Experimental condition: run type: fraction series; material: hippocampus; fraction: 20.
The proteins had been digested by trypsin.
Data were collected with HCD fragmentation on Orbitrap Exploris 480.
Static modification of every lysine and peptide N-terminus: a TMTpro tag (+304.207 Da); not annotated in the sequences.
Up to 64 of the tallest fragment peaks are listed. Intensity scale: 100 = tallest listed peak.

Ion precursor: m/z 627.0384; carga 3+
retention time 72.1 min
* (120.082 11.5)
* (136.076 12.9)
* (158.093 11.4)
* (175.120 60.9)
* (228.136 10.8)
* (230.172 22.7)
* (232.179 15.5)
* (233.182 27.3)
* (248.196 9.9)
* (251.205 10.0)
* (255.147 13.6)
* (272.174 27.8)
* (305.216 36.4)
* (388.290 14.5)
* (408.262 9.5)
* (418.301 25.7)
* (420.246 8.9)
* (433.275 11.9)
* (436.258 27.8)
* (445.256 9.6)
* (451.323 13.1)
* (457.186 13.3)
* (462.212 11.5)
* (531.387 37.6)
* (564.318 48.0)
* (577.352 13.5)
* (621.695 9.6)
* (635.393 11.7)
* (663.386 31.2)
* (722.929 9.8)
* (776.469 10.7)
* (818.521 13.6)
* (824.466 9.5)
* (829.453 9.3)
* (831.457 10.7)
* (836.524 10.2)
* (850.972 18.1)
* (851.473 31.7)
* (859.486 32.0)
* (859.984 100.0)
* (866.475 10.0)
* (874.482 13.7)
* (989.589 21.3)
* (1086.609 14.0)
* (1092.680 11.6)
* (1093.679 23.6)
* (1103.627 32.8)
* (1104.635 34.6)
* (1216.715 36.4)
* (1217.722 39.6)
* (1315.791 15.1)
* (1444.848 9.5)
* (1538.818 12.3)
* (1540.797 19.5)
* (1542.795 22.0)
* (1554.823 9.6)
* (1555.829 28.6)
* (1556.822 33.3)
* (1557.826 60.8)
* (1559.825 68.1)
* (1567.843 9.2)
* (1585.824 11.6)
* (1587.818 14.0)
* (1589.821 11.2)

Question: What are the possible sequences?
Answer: MQVLNGNGGKPR
Match confidence: near certain

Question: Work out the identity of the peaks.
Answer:
y1 175.120
b2 564.318
y9 M+1 1217.722
y9 1216.715
intact tag 305.216
y8 M+1 1104.635
y8 1103.627
b3 663.386
y2 272.174
b1 436.258
y7 989.589
y10 1315.791
y8-NH3 1086.609
y2-NH3 255.147
y5 818.521
a3 635.393
y1-NH3 158.093
b4 776.469
a1 408.262

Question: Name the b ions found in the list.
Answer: b1, b2, b3 and b4.

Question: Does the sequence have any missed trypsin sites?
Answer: No.